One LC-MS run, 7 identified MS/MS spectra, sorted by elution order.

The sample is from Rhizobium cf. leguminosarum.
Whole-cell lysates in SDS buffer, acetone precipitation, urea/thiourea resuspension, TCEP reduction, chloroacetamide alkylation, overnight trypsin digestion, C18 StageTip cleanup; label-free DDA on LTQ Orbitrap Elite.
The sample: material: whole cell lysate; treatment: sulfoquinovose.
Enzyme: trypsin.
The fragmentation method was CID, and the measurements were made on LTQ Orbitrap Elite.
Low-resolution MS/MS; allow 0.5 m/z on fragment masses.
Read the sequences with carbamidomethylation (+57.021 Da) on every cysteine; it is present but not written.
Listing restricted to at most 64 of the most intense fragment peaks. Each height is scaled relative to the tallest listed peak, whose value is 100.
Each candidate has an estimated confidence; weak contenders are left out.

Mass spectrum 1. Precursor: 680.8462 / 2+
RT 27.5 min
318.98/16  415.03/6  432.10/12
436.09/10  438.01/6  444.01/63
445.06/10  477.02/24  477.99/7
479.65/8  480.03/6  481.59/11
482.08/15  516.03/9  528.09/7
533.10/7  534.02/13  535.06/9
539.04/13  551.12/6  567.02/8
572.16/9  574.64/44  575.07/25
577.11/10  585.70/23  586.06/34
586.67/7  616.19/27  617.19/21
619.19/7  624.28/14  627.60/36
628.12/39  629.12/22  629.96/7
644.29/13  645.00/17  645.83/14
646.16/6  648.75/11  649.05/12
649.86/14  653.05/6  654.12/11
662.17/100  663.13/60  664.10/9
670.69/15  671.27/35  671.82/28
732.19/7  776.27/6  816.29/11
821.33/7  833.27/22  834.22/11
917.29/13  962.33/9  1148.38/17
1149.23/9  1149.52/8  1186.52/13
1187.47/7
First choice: IVADEGFGKPGDR (prob. 0.99)
Calculated mass: 1359.6783 Da
Assigned peaks:
318.98/16 [none]  415.03/6 [none]  432.10/12 [none]
436.09/10 [none]  438.01/6 [none]  444.01/63 [y4]
445.06/10 [y4 iso1]  477.02/24 [none]  477.99/7 [none]
479.65/8 [none]  480.03/6 [none]  481.59/11 [y9++]
482.08/15 [none]  516.03/9 [none]  528.09/7 [b5]
533.10/7 [none]  534.02/13 [none]  535.06/9 [none]
539.04/13 [y10++]  551.12/6 [none]  567.02/8 [b6-H2O]
572.16/9 [y5]  574.64/44 [y11++]  575.07/25 [none]
577.11/10 [none]  585.70/23 [none]  586.06/34 [none]
586.67/7 [none]  616.19/27 [none]  617.19/21 [none]
619.19/7 [none]  624.28/14 [y12++]  627.60/36 [none]
628.12/39 [none]  629.12/22 [none]  629.96/7 [none]
644.29/13 [none]  645.00/17 [none]  645.83/14 [none]
646.16/6 [none]  648.75/11 [none]  649.05/12 [none]
649.86/14 [none]  653.05/6 [none]  654.12/11 [none]
662.17/100 [none]  663.13/60 [none]  664.10/9 [none]
670.69/15 [none]  671.27/35 [none]  671.82/28 [precursor-H2O++]
732.19/7 [b7]  776.27/6 [y7]  816.29/11 [y8-NH3]
821.33/7 [none]  833.27/22 [y8]  834.22/11 [y8 iso1]
917.29/13 [b9]  962.33/9 [y9]  1148.38/17 [y11]
1149.23/9 [y11 iso1]  1149.52/8 [none]  1186.52/13 [b12]
1187.47/7 [b12 iso1]

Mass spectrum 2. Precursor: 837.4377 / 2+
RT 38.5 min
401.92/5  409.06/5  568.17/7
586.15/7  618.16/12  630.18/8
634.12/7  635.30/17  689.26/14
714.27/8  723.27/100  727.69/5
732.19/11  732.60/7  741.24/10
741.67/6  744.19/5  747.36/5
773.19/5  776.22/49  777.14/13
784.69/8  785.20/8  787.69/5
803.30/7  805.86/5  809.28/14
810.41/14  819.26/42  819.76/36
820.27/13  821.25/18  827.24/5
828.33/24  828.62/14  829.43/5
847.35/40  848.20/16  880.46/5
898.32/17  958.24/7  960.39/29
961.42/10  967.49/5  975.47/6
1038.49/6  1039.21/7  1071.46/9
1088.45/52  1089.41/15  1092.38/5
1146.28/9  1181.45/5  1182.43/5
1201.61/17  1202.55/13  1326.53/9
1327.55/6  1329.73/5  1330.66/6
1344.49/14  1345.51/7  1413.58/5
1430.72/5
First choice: VSGTQIQIASASESAPK (prob. 0.99)
Calculated mass: 1672.8632 Da
Assigned peaks:
401.92/5 [none]  409.06/5 [none]  568.17/7 [b6-H2O]
586.15/7 [b6]  618.16/12 [y6]  630.18/8 [none]
634.12/7 [none]  635.30/17 [none]  689.26/14 [y7]
714.27/8 [b7]  723.27/100 [none]  727.69/5 [none]
732.19/11 [none]  732.60/7 [none]  741.24/10 [none]
741.67/6 [none]  744.19/5 [y15++]  747.36/5 [none]
773.19/5 [none]  776.22/49 [y8]  777.14/13 [y8 iso1]
784.69/8 [none]  785.20/8 [none]  787.69/5 [none]
803.30/7 [none]  805.86/5 [none]  809.28/14 [b8-H2O]
810.41/14 [b8-NH3]  819.26/42 [none]  819.76/36 [none]
820.27/13 [none]  821.25/18 [none]  827.24/5 [b8]
828.33/24 [precursor-H2O++]  828.62/14 [none]  829.43/5 [none]
847.35/40 [y9]  848.20/16 [y9 iso1]  880.46/5 [b9-H2O]
898.32/17 [b9]  958.24/7 [none]  960.39/29 [y10]
961.42/10 [y10 iso1]  967.49/5 [b10-H2O]  975.47/6 [none]
1038.49/6 [b11-H2O]  1039.21/7 [none]  1071.46/9 [y11-NH3]
1088.45/52 [y11]  1089.41/15 [y11 iso1]  1092.38/5 [none]
1146.28/9 [none]  1181.45/5 [none]  1182.43/5 [none]
1201.61/17 [y12]  1202.55/13 [y12 iso1]  1326.53/9 [none]
1327.55/6 [none]  1329.73/5 [y13]  1330.66/6 [none]
1344.49/14 [none]  1345.51/7 [none]  1413.58/5 [none]
1430.72/5 [none]

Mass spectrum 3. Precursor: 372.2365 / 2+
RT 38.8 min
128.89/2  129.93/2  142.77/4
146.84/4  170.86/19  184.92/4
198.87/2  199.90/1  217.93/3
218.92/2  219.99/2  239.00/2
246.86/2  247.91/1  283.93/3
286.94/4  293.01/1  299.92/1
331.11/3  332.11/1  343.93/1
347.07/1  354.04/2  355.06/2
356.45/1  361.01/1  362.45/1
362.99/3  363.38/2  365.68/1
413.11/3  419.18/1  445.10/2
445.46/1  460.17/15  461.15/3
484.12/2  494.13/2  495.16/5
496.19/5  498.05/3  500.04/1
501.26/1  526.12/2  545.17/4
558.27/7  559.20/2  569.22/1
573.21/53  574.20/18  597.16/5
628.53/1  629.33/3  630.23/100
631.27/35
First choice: IGLEIAK (prob. 0.95)
Calculated mass: 742.4589 Da
Assigned peaks:
128.89/2 [none]  129.93/2 [none]  142.77/4 [none]
146.84/4 [y1]  170.86/19 [b2]  184.92/4 [none]
198.87/2 [none]  199.90/1 [none]  217.93/3 [y2]
218.92/2 [none]  219.99/2 [none]  239.00/2 [none]
246.86/2 [none]  247.91/1 [none]  283.93/3 [b3]
286.94/4 [none]  293.01/1 [none]  299.92/1 [none]
331.11/3 [y3]  332.11/1 [none]  343.93/1 [none]
347.07/1 [none]  354.04/2 [none]  355.06/2 [none]
356.45/1 [none]  361.01/1 [none]  362.45/1 [none]
362.99/3 [none]  363.38/2 [none]  365.68/1 [none]
413.11/3 [b4]  419.18/1 [none]  445.10/2 [none]
445.46/1 [none]  460.17/15 [y4]  461.15/3 [y4 iso1]
484.12/2 [none]  494.13/2 [none]  495.16/5 [none]
496.19/5 [none]  498.05/3 [none]  500.04/1 [none]
501.26/1 [none]  526.12/2 [b5]  545.17/4 [none]
558.27/7 [none]  559.20/2 [none]  569.22/1 [none]
573.21/53 [y5]  574.20/18 [y5 iso1]  597.16/5 [b6]
628.53/1 [none]  629.33/3 [none]  630.23/100 [y6]
631.27/35 [y6 iso1]

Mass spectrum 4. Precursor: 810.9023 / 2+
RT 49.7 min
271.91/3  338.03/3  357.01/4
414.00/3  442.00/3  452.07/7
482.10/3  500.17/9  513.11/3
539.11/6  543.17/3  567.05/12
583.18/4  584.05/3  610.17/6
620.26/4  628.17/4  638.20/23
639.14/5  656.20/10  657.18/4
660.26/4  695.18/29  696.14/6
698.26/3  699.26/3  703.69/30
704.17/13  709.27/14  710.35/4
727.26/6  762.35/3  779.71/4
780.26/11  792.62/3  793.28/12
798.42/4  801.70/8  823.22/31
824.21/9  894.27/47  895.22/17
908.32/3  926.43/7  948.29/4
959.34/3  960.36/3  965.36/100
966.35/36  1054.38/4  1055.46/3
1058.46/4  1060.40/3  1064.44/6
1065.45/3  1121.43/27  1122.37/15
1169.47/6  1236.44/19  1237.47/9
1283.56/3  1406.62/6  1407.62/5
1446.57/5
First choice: TIGLDGVAAQQDNYR (prob. 0.99)
Calculated mass: 1619.7903 Da
Assigned peaks:
271.91/3 [b3]  338.03/3 [y2]  357.01/4 [none]
414.00/3 [none]  442.00/3 [none]  452.07/7 [y3]
482.10/3 [b5-H2O]  500.17/9 [b5]  513.11/3 [none]
539.11/6 [b6-H2O]  543.17/3 [none]  567.05/12 [y4]
583.18/4 [none]  584.05/3 [none]  610.17/6 [none]
620.26/4 [none]  628.17/4 [none]  638.20/23 [b7-H2O]
639.14/5 [b7-H2O iso1]  656.20/10 [b7]  657.18/4 [b7 iso1]
660.26/4 [none]  695.18/29 [y5]  696.14/6 [y5 iso1]
698.26/3 [none]  699.26/3 [none]  703.69/30 [y13++]
704.17/13 [none]  709.27/14 [b8-H2O]  710.35/4 [b8-H2O iso1]
727.26/6 [b8]  762.35/3 [none]  779.71/4 [none]
780.26/11 [b9-H2O]  792.62/3 [none]  793.28/12 [none]
798.42/4 [b9]  801.70/8 [precursor-H2O++]  823.22/31 [y6]
824.21/9 [y6 iso1]  894.27/47 [y7]  895.22/17 [y7 iso1]
908.32/3 [b10-H2O]  926.43/7 [b10]  948.29/4 [y8-NH3]
959.34/3 [none]  960.36/3 [none]  965.36/100 [y8]
966.35/36 [y8 iso1]  1054.38/4 [b11]  1055.46/3 [b11 iso1]
1058.46/4 [none]  1060.40/3 [none]  1064.44/6 [y9]
1065.45/3 [y9 iso1]  1121.43/27 [y10]  1122.37/15 [y10 iso1]
1169.47/6 [b12]  1236.44/19 [y11]  1237.47/9 [y11 iso1]
1283.56/3 [b13]  1406.62/6 [y13]  1407.62/5 [y13 iso1]
1446.57/5 [b14]

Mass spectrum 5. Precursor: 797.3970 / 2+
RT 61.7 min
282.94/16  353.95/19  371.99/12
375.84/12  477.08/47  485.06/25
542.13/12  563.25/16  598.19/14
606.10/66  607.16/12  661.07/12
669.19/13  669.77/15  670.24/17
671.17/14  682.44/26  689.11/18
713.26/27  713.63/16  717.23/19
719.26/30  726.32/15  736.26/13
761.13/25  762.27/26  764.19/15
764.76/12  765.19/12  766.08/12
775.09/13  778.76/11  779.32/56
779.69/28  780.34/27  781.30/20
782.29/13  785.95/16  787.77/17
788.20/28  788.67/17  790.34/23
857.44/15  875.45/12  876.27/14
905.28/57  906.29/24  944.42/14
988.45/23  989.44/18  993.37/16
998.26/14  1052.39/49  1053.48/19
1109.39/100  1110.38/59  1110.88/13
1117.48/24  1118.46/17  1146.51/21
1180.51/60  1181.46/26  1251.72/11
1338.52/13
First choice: AAISAAGFDALETNSR (prob. 0.99)
Calculated mass: 1592.7794 Da
Assigned peaks:
282.94/16 [none]  353.95/19 [none]  371.99/12 [none]
375.84/12 [none]  477.08/47 [y4]  485.06/25 [b6]
542.13/12 [b7]  563.25/16 [none]  598.19/14 [none]
606.10/66 [y5]  607.16/12 [y5 iso1]  661.07/12 [none]
669.19/13 [none]  669.77/15 [y13++]  670.24/17 [none]
671.17/14 [none]  682.44/26 [none]  689.11/18 [b8]
713.26/27 [none]  713.63/16 [none]  717.23/19 [none]
719.26/30 [y6]  726.32/15 [y14++]  736.26/13 [none]
761.13/25 [none]  762.27/26 [none]  764.19/15 [none]
764.76/12 [none]  765.19/12 [none]  766.08/12 [none]
775.09/13 [none]  778.76/11 [none]  779.32/56 [none]
779.69/28 [none]  780.34/27 [none]  781.30/20 [none]
782.29/13 [none]  785.95/16 [none]  787.77/17 [none]
788.20/28 [precursor-H2O++]  788.67/17 [none]  790.34/23 [y7]
857.44/15 [none]  875.45/12 [b10]  876.27/14 [none]
905.28/57 [y8]  906.29/24 [y8 iso1]  944.42/14 [none]
988.45/23 [b11]  989.44/18 [b11 iso1]  993.37/16 [none]
998.26/14 [none]  1052.39/49 [y9]  1053.48/19 [y9 iso1]
1109.39/100 [y10]  1110.38/59 [y10 iso1]  1110.88/13 [none]
1117.48/24 [b12]  1118.46/17 [b12 iso1]  1146.51/21 [none]
1180.51/60 [y11]  1181.46/26 [y11 iso1]  1251.72/11 [none]
1338.52/13 [y13]

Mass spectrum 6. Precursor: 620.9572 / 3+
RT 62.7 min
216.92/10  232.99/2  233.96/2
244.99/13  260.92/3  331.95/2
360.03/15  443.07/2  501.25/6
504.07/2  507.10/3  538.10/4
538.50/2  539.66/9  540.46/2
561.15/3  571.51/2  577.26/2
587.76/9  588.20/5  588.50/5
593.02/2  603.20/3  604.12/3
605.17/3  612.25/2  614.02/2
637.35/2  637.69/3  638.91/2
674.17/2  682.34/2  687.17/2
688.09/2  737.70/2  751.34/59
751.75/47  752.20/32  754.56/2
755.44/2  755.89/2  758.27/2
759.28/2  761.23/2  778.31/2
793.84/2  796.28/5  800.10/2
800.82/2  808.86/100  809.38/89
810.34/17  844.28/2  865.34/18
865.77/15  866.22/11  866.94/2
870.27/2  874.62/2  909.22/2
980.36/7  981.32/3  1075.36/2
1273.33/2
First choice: MLDPMVVGEEHYDVAR (prob. 0.99)
Calculated mass: 1859.8546 Da
Assigned peaks:
216.92/10 [a2]  232.99/2 [none]  233.96/2 [none]
244.99/13 [b2]  260.92/3 [none]  331.95/2 [none]
360.03/15 [b3]  443.07/2 [none]  501.25/6 [none]
504.07/2 [none]  507.10/3 [none]  538.10/4 [y9++]
538.50/2 [none]  539.66/9 [y14+++]  540.46/2 [none]
561.15/3 [none]  571.51/2 [none]  577.26/2 [y15+++]
587.76/9 [y10++]  588.20/5 [b5]  588.50/5 [none]
593.02/2 [none]  603.20/3 [none]  604.12/3 [none]
605.17/3 [y5-H2O]  612.25/2 [none]  614.02/2 [none]
637.35/2 [y11++]  637.69/3 [none]  638.91/2 [none]
674.17/2 [none]  682.34/2 [none]  687.17/2 [none]
688.09/2 [none]  737.70/2 [none]  751.34/59 [y13++]
751.75/47 [none]  752.20/32 [none]  754.56/2 [none]
755.44/2 [none]  755.89/2 [none]  758.27/2 [none]
759.28/2 [none]  761.23/2 [none]  778.31/2 [none]
793.84/2 [none]  796.28/5 [none]  800.10/2 [none]
800.82/2 [none]  808.86/100 [y14++]  809.38/89 [none]
810.34/17 [none]  844.28/2 [none]  865.34/18 [y15++]
865.77/15 [none]  866.22/11 [none]  866.94/2 [none]
870.27/2 [none]  874.62/2 [none]  909.22/2 [none]
980.36/7 [none]  981.32/3 [none]  1075.36/2 [none]
1273.33/2 [y11]

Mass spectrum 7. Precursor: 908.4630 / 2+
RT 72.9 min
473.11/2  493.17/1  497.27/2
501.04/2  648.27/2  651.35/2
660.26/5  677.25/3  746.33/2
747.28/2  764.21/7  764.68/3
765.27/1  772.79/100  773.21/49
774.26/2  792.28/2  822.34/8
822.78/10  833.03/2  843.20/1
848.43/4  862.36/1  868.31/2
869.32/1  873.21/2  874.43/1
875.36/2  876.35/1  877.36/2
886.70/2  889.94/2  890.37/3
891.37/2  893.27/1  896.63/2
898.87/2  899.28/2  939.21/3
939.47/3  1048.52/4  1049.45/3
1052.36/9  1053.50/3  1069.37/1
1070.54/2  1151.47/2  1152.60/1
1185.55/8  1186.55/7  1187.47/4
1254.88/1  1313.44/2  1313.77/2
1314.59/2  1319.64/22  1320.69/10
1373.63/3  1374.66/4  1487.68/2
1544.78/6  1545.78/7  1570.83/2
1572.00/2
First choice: TAVPQPAVLFDSASAEGR (prob. 0.90)
Calculated mass: 1814.9163 Da
Assigned peaks:
473.11/2 [none]  493.17/1 [none]  497.27/2 [none]
501.04/2 [none]  648.27/2 [none]  651.35/2 [none]
660.26/5 [none]  677.25/3 [y7]  746.33/2 [b8-H2O]
747.28/2 [none]  764.21/7 [none]  764.68/3 [none]
765.27/1 [none]  772.79/100 [y15++]  773.21/49 [none]
774.26/2 [none]  792.28/2 [none]  822.34/8 [none]
822.78/10 [y16++]  833.03/2 [none]  843.20/1 [none]
848.43/4 [none]  862.36/1 [none]  868.31/2 [none]
869.32/1 [none]  873.21/2 [none]  874.43/1 [none]
875.36/2 [none]  876.35/1 [none]  877.36/2 [b9]
886.70/2 [none]  889.94/2 [none]  890.37/3 [none]
891.37/2 [none]  893.27/1 [none]  896.63/2 [none]
898.87/2 [none]  899.28/2 [none]  939.21/3 [none]
939.47/3 [y9]  1048.52/4 [none]  1049.45/3 [none]
1052.36/9 [y10]  1053.50/3 [y10 iso1]  1069.37/1 [none]
1070.54/2 [none]  1151.47/2 [y11]  1152.60/1 [y11 iso1]
1185.55/8 [none]  1186.55/7 [none]  1187.47/4 [none]
1254.88/1 [none]  1313.44/2 [none]  1313.77/2 [none]
1314.59/2 [none]  1319.64/22 [y13]  1320.69/10 [y13 iso1]
1373.63/3 [none]  1374.66/4 [none]  1487.68/2 [none]
1544.78/6 [y15]  1545.78/7 [y15 iso1]  1570.83/2 [none]
1572.00/2 [none]